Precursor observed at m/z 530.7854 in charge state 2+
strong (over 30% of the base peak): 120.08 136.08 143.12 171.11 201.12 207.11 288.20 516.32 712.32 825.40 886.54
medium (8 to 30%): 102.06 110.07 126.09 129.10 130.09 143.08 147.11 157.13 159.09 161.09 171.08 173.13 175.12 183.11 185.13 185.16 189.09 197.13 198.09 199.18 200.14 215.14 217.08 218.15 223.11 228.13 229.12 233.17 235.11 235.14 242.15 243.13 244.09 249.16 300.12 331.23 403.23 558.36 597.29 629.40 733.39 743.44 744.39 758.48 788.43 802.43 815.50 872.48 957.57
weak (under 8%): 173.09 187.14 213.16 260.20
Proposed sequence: TSENIIDLR
Chance of being right: 0.99
Mods: none
Molecular formula: C44H77N13O17
Theoretical neutral mass: 1059.5560 Da
Mass error: +0.2 ppm
Bond coverage: 7 of 8
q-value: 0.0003
Order not fixed by the main ion series: T1-S2
Explained peaks: 102.06 (imm. E), 161.09 (a2), 171.08 (b2-H2O), 175.12 (y1), 189.09 (b2), 288.20 (y2), 300.12 (b3-H2O), 403.23 (y3), 516.32 (y4), 629.40 (y5), 743.44 (y6), 872.48 (y7)

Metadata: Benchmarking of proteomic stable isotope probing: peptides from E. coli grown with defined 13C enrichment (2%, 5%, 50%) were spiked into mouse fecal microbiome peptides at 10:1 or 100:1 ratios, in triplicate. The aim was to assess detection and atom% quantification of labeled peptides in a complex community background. Sample conditions: organism: mouse gut microbiome with Escherichia coli spike-in; material: feces peptides spiked with E. coli peptides; treatment: 13C-labeled E. coli peptide spike-in; dose: 2 atom% 13C. The protease here was trypsin. Acquired on Orbitrap Fusion with HCD.